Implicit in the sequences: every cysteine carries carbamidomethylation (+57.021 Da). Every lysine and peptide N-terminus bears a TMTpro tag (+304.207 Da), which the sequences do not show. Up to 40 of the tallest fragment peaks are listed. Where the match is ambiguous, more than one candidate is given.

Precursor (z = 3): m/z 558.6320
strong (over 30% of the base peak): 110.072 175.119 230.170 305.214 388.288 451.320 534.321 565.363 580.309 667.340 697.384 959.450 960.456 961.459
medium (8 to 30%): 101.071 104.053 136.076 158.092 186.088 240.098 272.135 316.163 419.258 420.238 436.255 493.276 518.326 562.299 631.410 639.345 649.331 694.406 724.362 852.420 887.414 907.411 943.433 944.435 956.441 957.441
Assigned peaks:
101.07	imm. Q
104.05	imm. M
305.21	intact tag
436.26	b1
451.32	y1
493.28	b2
562.30	b3-H2O
565.36	y2
580.31	b3
639.35	a4
649.33	b4-H2O
667.34	b4
694.41	y3
724.36	b5
852.42	b6
What it could be:
- MGSSGQQENK 0.99
Mass error: +2.5 ppm | Cleavages seen: 9 of 9 | Organism: Arabidopsis thaliana | Measured neutral mass: 1672.874 Da | Order not shown by the fragments: none

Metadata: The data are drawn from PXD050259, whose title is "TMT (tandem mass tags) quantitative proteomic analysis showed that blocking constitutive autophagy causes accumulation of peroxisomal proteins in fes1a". Sample organism: Arabidopsis thaliana. Sample conditions: material: seedlings; medium: MS solid medium. Proteolysis was carried out with trypsin. Fragmentation was carried out by HCD, with Q Exactive HF as the instrument.